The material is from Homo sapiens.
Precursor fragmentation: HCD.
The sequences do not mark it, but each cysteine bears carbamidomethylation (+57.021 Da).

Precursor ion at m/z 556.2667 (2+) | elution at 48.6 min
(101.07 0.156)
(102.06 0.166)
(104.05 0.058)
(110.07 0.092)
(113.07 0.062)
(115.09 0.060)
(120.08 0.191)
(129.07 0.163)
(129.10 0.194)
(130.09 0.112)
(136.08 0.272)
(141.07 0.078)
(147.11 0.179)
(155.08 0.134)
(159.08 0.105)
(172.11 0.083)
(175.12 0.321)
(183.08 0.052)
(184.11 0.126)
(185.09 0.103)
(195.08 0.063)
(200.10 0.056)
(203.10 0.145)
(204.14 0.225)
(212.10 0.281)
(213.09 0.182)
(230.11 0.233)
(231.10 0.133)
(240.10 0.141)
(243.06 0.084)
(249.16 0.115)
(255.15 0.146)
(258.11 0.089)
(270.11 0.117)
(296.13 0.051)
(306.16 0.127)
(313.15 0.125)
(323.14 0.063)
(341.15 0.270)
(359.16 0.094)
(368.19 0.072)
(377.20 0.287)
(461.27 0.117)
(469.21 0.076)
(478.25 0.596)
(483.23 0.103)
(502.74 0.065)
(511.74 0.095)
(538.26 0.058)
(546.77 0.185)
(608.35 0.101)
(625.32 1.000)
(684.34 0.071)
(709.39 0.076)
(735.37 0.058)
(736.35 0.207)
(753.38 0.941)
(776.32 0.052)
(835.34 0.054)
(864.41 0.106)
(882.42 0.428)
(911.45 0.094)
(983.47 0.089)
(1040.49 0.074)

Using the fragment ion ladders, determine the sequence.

For precursor m/z 556.2667 and charge 2+: neutral mass 1110.519 Da.

The y ions, taken from the C-terminus, build up from water plus a proton (19.018):
y1 175.12: +156.10 = R
y2 306.16: +131.04 = M
y3 377.20: +71.04 = A
y4 478.25: +101.05 = T
y5 625.32: +147.07 = F
y6 753.38: +128.06 = Q
y7 882.42: +129.04 = E
y8 983.47: +101.05 = T
y9 1040.49: +57.02 = G
The gap from the last y ion to the whole peptide (MH+) is 71.04, which corresponds to A

From a start of one proton (1.007), the b ions read from the N-terminal end:
b(n) 129.07: +128.06 = maybe Q, or A + G; order not shown
b(n) 230.11: +101.04 = T
b(n) 359.16: +129.05 = E

Assigned peptide AGTEQFTAMR, theoretical mass 1110.513 Da.

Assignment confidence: high, 99%
Ion assignments:
- y5+, 625.32
- y6+, 753.38
- y4+, 478.25
- y7+, 882.42
- y1+, 175.12
- y3+, 377.20
- b3-H2O+, 212.10
- b4-H2O+, 341.15
- b3+, 230.11
- y6-NH3+, 736.35
- imm(F), 120.08
- int TE-H2O, 213.09
- imm(E), 102.06
- b2+, 129.07
- a2+, 101.07
- int TE-CO, 203.10
- int EQ-H2O, 240.10
- int TE, 231.10
- y2+, 306.16
- y7-H2O+, 864.41
- int GT, 159.08
- y8-H2O++, 483.23
- y9-H2O++, 511.74
- b4+, 359.16
- int EQ, 258.11
- y8+, 983.47
- int GT-H2O, 141.07
- b5-H2O+, 469.21
- y9+, 1040.49
- y6-H2O++, 368.19
- imm(M), 104.05
- y6-H2O+, 735.37